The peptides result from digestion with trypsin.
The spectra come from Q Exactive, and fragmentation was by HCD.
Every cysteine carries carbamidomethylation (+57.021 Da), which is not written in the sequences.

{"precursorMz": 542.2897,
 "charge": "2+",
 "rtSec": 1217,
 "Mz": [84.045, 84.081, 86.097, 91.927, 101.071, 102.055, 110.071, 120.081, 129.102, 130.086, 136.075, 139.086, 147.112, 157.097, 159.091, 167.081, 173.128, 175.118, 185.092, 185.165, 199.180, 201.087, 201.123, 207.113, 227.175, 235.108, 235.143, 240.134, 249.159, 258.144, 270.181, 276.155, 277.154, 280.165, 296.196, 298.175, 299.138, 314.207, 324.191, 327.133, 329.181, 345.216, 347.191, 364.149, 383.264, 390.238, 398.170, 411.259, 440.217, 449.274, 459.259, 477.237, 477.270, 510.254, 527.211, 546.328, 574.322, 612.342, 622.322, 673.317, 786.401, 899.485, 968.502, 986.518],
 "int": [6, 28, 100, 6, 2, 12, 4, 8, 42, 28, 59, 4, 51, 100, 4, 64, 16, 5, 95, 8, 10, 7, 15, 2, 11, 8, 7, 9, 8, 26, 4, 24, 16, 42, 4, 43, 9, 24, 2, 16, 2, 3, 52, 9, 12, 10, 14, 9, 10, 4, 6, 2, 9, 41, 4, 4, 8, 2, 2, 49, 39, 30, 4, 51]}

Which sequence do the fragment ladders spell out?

Charge 2+ and m/z 542.2897 put the neutral mass of the precursor at 1082.565 Da.

Here is the y series, read from the C-terminus and starting from water plus a proton (19.018):
y1 147.112: +128.094 = K
y2 276.155: +129.043 = E
y3 347.191: +71.036 = A
y4 510.254: +163.063 = Y
y5 673.317: +163.063 = Y
y6 786.401: +113.084 = L/I
y7 899.485: +113.084 = L/I
y8 986.518: +87.033 = S
From the final y ion to the full peptide (MH+): 97.05 = P

b ladder, read from the N-terminal end, beginning with a proton (1.007):
b2 185.092: +184.085 = possibly P + S (order not shown)
b3 298.175: +113.083 = L/I
b4 411.259: +113.084 = L/I
b5 574.322: +163.063 = Y

With a calculated mass of 1082.565 Da, PSLLYYAEK is the matched peptide. The steps do not tell L from I, so the letters chosen there are not shown by the ladders.

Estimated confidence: 99%
Assigned peaks:
- y(1), 147.112
- y(2), 276.155
- y(3), 347.191
- y(4), 510.254
- y(5), 673.317
- y(6), 786.401
- y(7), 899.485
- y(8), 986.518
- b(2), 185.092
- b(3), 298.175
- b(4), 411.259
- b(5), 574.322
- y(1)-18, 129.102
- y(1)-17, 130.086
- y(2)-18, 258.144
- y(3)-18, 329.181
- y(8)-18, 968.502
- b(2)-18, 167.081
- b(3)-18, 280.165
- a(2), 157.097
- a(3), 270.181
- a(4), 383.264
- a(5), 546.328
- SL-28 internal, 173.128
- LL-28 internal, 199.180
- AE internal, 201.087
- SL internal, 201.123
- YA-28 internal, 207.113
- LL internal, 227.175
- YA internal, 235.108
- LY-28 internal, 249.159
- LY internal, 277.154
- SLL-18 internal, 296.196
- YY-28 internal, 299.138
- SLL internal, 314.207
- YY internal, 327.133
- YAE internal, 364.149
- LLY internal, 390.238
- YYA internal, 398.170
- LYY internal, 440.217
- SLLY internal, 477.270
- YYAE internal, 527.211
- imm(E-18), 84.045
- imm(K-17), 84.081
- imm(L/I), 86.097
- imm(E), 102.055
- imm(Y), 136.075